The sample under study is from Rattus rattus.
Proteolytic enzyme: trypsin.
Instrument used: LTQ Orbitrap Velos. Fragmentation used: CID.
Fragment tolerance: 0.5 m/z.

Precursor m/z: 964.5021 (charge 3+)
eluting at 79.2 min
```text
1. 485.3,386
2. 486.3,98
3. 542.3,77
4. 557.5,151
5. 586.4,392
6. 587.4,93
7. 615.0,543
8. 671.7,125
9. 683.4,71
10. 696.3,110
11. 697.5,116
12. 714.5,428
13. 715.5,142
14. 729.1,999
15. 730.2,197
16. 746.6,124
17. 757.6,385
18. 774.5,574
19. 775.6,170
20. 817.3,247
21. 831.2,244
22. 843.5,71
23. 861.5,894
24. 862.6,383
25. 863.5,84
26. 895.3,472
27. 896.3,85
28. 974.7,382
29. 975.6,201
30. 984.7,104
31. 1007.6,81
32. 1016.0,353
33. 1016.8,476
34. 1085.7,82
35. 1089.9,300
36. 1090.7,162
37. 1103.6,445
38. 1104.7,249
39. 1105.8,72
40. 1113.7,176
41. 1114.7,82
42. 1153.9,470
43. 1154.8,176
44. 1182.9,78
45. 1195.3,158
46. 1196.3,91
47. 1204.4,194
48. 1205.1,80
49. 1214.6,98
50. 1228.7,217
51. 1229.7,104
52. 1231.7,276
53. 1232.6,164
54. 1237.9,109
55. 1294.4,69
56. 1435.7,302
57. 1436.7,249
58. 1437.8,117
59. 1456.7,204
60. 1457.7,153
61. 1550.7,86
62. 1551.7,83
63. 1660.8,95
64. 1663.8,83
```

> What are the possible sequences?
1. [iTRAQ8plex]-NRAQPLEDLDGFQELFQTPAAAR, near certain

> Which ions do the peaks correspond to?
mz,ion
485.3,y5
486.3,y5 13C
557.5,b7(2+) or b2-H2O
586.4,y6
587.4,y6 13C
615.0,b8(2+)
671.7,b9(2+)
696.3,y7-H2O
697.5,y7-NH3
714.5,y7
715.5,y7 13C
729.1,b10(2+)
757.6,b11(2+)
774.5,b4
775.6,b4 13C
831.2,b12(2+)
843.5,y8-H2O
861.5,y8
862.6,y8 13C
895.3,b13(2+)
974.7,y9
975.6,y9 13C
984.7,b6
1016.0,b15(2+)
1089.9,b16(2+)
1103.6,y10
1104.7,y10 13C
1113.7,b7
1114.7,b7 13C
1153.9,b17(2+)
1195.3,b18-H2O(2+)
1204.4,b18(2+)
1214.6,y11-NH3
1228.7,b8
1229.7,b8 13C
1231.7,y11
1232.6,y11 13C
1435.7,y13
1436.7,y13 13C
1456.7,b10
1457.7,b10 13C
1550.7,y14
1551.7,y14 13C
1660.8,b12
1663.8,y15